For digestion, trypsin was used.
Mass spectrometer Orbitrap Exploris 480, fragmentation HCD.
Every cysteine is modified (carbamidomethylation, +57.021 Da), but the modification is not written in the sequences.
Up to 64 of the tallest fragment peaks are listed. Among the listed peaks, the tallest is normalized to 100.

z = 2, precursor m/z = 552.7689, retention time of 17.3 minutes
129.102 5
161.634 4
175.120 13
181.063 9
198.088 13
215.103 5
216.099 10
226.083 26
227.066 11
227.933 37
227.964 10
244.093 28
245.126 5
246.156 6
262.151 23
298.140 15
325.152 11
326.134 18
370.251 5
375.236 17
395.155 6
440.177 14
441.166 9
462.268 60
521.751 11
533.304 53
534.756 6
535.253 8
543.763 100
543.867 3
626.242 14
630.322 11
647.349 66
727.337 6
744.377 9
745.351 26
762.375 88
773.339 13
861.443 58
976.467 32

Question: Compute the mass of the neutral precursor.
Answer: 1103.523 Da = 2 × (m/z − 1.00728).

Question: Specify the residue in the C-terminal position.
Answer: That is arginine (R).

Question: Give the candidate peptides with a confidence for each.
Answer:
1. QDVDNASLSR, probability 0.99

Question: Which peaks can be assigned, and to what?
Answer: 175.12 is y1 | 262.15 is y2 | 375.24 is y3 | 462.27 is y4 | 533.30 is y5 | 647.35 is y6 | 762.38 is y7 | 861.44 is y8 | 976.47 is y9 | 244.09 is b2 | 245.13 is y2-NH3 | 630.32 is y6-NH3 | 745.35 is y7-NH3 | 226.08 is b2-H2O | 227.07 is b2-NH3 | 325.15 is b3-H2O | 326.13 is b3-NH3 | 440.18 is b4-H2O | 441.17 is b4-NH3 | 626.24 is b6-NH3 | 216.10 is a2 | 543.76 is precursor-H2O(2+) | 215.10 is internal DV

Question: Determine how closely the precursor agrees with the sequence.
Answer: The calculated value is m/z 552.7676, and the resulting error is +2.3 ppm.

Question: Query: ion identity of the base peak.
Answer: m/z 543.763, ion precursor-H2O(2+), the whole peptide after loss of water.

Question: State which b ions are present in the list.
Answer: b2.

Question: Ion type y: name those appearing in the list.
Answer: y1, y2, y3, y4, y5, y6, y7, y8 and y9.